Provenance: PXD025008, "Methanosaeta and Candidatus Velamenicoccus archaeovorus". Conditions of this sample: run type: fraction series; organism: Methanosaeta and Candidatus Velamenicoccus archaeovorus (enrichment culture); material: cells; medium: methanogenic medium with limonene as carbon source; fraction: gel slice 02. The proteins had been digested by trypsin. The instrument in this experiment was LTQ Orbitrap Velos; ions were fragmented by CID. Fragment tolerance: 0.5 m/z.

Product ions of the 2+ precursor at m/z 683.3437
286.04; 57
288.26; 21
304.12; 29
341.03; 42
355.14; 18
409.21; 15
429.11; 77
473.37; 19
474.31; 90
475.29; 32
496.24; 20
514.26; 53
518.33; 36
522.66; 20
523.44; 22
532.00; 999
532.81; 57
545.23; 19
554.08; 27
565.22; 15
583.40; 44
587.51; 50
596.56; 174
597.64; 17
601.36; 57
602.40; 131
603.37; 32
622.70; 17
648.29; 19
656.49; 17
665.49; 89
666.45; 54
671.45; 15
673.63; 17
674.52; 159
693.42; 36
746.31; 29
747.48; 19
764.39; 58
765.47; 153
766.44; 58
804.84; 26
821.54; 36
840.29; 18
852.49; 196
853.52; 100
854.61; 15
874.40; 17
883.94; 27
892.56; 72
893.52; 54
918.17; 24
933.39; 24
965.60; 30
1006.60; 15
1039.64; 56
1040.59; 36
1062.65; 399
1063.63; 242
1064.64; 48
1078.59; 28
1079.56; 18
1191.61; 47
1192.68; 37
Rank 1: SSEPLSYQWLR
Estimated probability: 99%
Competing matches: -
Mods: none; Monoisotopic mass: 1364.6725 Da; Precursor error: +0.3 ppm; Intensity explained: 72%; Observed mass: 1364.673 Da; Residues the ladder does not order: L10-R11
Explained peaks:
532.00	y8²⁺
1062.65	y8
1063.63	y8 iso1
852.49	y6
596.56	y9²⁺
674.52	precursor-H2O²⁺
765.47	y5
602.40	y4
853.52	y6 iso1
474.31	y3
892.56	b8
766.44	y5 iso1
764.39	b7
601.36	b6
514.26	b5
583.40	b6-H2O
603.37	y4 iso1
475.29	y3 iso1
965.60	y7
304.12	b3
746.31	b7-H2O
1078.59	b9
288.26	y2
496.24	b5-H2O
1079.56	b9 iso1
874.40	b8-H2O